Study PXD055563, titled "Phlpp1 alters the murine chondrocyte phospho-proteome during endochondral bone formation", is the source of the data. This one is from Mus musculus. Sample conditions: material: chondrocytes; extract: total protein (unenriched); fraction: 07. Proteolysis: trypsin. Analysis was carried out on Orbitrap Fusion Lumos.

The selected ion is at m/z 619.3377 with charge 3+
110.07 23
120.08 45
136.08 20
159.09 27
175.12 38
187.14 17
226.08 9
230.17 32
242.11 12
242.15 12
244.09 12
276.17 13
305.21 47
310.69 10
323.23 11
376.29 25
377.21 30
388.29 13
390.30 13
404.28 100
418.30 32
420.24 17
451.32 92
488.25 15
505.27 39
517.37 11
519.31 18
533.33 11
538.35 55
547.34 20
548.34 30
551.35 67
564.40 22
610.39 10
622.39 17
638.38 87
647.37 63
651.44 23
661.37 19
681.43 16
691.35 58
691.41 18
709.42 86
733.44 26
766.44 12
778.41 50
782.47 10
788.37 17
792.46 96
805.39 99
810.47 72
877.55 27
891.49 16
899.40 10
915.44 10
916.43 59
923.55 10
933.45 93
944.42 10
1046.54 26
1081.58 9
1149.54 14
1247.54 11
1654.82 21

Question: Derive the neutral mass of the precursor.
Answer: It comes to 1854.991 Da, via (m/z − 1.00728) × 3.

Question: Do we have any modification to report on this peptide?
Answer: Yes. Present: a TMTpro tag on the N-terminus.

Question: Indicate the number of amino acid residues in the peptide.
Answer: Residue count: 13.

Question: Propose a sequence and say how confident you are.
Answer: (+304.21)-VFSATLQNWQTTR
Probability: 99%

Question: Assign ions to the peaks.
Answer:
* 120.08 = F immonium
* 159.09 = W immonium
* 175.12 = y1
* 242.15 = int LQ
* 276.17 = y2
* 305.21 = whole tag
* 376.29 = a1
* 377.21 = y3
* 404.28 = b1
* 488.25 = y4-NH3
* 505.27 = y4
* 551.35 = b2
* 610.39 = a3
* 638.38 = b3
* 681.43 = a4
* 691.35 = y5
* 691.41 = b4-H2O
* 709.42 = b4
* 782.47 = a5
* 788.37 = y6-NH3
* 792.46 = b5-H2O
* 805.39 = y6
* 810.47 = b5
* 915.44 = y7-H2O
* 916.43 = y7-NH3
* 923.55 = b6
* 933.45 = y7
* 1046.54 = y8

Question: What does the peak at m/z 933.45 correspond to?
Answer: The peak at m/z 933.45 is the ion y7, which here means the last 7 residues (QNWQTTR), charge 1+.

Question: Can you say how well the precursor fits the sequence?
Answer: Theory gives m/z 619.3377; the error is then 0.0 ppm.

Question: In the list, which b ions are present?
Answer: b1, b2, b3, b4, b5 and b6.